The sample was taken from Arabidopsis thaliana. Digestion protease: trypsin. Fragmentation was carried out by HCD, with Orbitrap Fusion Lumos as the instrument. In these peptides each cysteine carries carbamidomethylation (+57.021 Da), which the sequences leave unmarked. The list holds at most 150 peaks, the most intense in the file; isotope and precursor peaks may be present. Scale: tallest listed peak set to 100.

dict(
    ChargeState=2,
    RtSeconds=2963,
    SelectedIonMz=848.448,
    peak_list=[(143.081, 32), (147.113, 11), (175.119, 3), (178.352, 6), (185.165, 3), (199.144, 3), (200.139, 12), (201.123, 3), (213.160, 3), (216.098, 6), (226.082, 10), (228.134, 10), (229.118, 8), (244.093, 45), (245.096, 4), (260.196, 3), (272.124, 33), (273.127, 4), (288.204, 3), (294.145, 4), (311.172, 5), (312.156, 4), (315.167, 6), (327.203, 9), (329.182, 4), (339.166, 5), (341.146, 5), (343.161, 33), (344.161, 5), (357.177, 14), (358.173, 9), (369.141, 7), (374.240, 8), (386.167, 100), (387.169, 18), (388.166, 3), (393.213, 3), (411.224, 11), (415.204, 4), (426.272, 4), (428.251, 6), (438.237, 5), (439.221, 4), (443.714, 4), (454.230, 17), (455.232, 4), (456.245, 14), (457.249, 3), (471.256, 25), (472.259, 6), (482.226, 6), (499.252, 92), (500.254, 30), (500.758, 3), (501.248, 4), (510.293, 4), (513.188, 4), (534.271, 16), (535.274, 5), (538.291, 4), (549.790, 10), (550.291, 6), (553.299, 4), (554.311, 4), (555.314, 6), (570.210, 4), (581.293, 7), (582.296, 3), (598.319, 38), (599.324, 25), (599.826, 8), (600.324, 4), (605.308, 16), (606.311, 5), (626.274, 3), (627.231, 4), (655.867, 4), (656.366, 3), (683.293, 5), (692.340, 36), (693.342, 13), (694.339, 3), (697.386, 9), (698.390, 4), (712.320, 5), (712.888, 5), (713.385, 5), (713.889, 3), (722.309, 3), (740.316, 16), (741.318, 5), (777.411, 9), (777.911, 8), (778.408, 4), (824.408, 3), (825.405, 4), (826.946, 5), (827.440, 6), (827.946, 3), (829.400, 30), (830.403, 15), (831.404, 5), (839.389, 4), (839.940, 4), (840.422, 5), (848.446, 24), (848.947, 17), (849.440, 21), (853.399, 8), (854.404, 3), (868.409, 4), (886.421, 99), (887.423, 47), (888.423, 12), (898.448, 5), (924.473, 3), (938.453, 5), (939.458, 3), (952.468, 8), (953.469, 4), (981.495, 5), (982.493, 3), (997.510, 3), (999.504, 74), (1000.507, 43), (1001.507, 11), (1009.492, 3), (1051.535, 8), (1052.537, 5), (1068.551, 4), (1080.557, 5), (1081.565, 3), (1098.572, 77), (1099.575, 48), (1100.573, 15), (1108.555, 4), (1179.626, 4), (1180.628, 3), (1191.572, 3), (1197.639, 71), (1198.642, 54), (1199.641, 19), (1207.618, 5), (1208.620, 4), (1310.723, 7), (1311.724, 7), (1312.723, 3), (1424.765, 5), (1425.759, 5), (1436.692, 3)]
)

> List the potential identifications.
[Carbamyl]-VENIVVIGHSACGGIK (prob. 90%)

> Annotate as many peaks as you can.
  143.081 b1
  147.113 y1
  185.165 IV-CO internal
  199.144 VV internal
  200.139 NI-CO internal
  213.160 IV internal
  216.098 EN-CO internal
  226.082 EN-H2O internal
  228.134 NI internal
  244.093 EN internal
  245.096 EN internal iso1
  260.196 y2
  272.124 b2
  273.127 b2 iso1
  327.203 NIV internal
  339.166 ENI-H2O internal
  357.177 ENI internal
  358.173 a3
  369.141 b3-NH3
  374.240 y4
  386.167 b3
  387.169 b3 iso1
  388.166 CGGI internal
  415.204 y8^2
  426.272 NIVV internal
  443.714 y9^2
  456.245 ENIV internal
  457.249 ENIV internal iso1
  471.256 a4
  472.259 a4 iso1
  482.226 b4-NH3
  499.252 b4
  500.254 b4 iso1
  534.271 y5
  535.274 y5 iso1
  549.790 y11^2
  550.291 y11^2 iso1
  581.293 b5-NH3
  582.296 b5-NH3 iso1
  598.319 b5
  599.324 b5 iso1
  600.324 b5 iso2
  605.308 y6
  606.311 y6 iso1
  655.867 y13^2
  656.366 y13^2 iso1
  692.340 y7
  693.342 y7 iso1
  694.339 y7 iso2
  697.386 b6
  698.390 b6 iso1
  712.888 y14^2
  713.385 y14^2 iso1
  713.889 y14^2 iso2
  777.411 y15^2
  777.911 y15^2 iso1
  778.408 y15^2 iso2
  829.400 y8
  830.403 y8 iso1
  831.404 y8 iso2
  839.940 precursor-NH3^2
  848.446 precursor^2
  848.947 precursor^2 iso1
  868.409 y9-H2O
  886.421 y9
  887.423 y9 iso1
  888.423 y9 iso2
  981.495 y10-H2O
  982.493 y10-H2O iso1
  999.504 y10
  1000.507 y10 iso1
  1001.507 y10 iso2
  1080.557 y11-H2O
  1081.565 y11-H2O iso1
  1098.572 y11
  1099.575 y11 iso1
  1100.573 y11 iso2
  1179.626 y12-H2O
  1180.628 y12-H2O iso1
  1197.639 y12
  1198.642 y12 iso1
  1199.641 y12 iso2
  1310.723 y13
  1311.724 y13 iso1
  1312.723 y13 iso2
  1424.765 y14
  1425.759 y14 iso1
  1436.692 b14

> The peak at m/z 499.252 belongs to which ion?
m/z 499.252 is assigned as b4, that is, the first 4 residues (VENI), charge 1+.

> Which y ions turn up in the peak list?
y1, y2, y4, y5, y6, y7, y8, y9, y10, y11, y12, y13, y14 and y15.

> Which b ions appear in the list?
b1, b2, b3, b4, b5, b6 and b14.